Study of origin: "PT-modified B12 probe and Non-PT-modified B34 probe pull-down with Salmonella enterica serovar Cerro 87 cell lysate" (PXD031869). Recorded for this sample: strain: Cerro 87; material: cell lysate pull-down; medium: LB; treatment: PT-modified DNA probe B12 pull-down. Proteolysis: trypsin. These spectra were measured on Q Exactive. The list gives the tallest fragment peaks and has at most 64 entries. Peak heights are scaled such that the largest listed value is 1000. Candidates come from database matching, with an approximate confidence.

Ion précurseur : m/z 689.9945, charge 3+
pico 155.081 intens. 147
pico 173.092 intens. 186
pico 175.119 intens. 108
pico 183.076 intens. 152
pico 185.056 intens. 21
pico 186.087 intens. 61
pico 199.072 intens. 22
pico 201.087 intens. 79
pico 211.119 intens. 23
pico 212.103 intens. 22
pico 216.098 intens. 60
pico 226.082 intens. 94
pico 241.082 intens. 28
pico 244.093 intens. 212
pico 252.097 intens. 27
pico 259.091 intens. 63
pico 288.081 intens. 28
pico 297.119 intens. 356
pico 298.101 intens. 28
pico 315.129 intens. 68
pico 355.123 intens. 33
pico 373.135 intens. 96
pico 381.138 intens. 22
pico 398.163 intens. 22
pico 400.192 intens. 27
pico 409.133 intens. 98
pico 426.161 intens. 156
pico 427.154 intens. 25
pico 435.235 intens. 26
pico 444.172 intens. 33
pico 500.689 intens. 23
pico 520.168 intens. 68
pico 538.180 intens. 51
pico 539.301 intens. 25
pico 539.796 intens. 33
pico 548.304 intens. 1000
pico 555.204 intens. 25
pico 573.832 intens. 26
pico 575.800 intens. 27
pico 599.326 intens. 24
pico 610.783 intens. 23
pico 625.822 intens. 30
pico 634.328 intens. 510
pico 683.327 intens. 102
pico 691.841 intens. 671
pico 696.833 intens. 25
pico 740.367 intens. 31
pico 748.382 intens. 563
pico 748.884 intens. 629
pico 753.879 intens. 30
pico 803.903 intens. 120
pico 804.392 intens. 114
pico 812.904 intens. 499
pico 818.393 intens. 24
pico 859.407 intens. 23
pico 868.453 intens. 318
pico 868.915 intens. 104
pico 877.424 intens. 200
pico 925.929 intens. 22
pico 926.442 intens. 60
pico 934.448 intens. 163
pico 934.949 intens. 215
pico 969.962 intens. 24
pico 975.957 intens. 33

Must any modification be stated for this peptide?
None to report.

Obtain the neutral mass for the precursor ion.
The neutral mass is 2066.962 Da, from (m/z − 1.00728) × 3.

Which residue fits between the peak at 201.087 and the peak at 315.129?
Here the gap is 114.042, a match for asparagine (N) with its residue mass of 114.043.

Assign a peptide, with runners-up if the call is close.
EANEEIDGDARPATSHLSR
P(correct): 0.99

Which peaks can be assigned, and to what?
175.119  y1
599.326  y5
548.304  y10++
634.328  y12++
691.841  y13++
748.382  y14++
812.904  y15++
877.424  y16++
934.448  y17++
969.962  y18++
201.087  b2
315.129  b3
444.172  b4
539.301  y10-H2O++
539.796  y10-NH3++
683.327  y13-NH3++
803.903  y15-H2O++
804.392  y15-NH3++
868.915  y16-NH3++
925.929  y17-NH3++
183.076  b2-H2O
297.119  b3-H2O
298.101  b3-NH3
426.161  b4-H2O
555.204  b5-H2O
173.092  a2
186.087  AN internal
216.098  NE-CO internal
226.082  NE-H2O internal
241.082  EE-H2O internal
244.093  NE internal
259.091  EE internal
288.081  DGD internal
355.123  NEE-H2O internal
373.135  NEE internal
400.192  GDAR internal
748.884  y14++ 13C
934.949  y17++ 13C

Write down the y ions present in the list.
y1, y5, y10, y12, y13, y14, y15, y16, y17 and y18.

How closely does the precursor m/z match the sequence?
The theoretical value, m/z 689.9945, yields a relative error of 0.0 ppm.

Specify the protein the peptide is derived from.
Dyp-type peroxidase (yfeX, A0A2T9QCK4), residues 200 to 218 (shared; other genes: 1).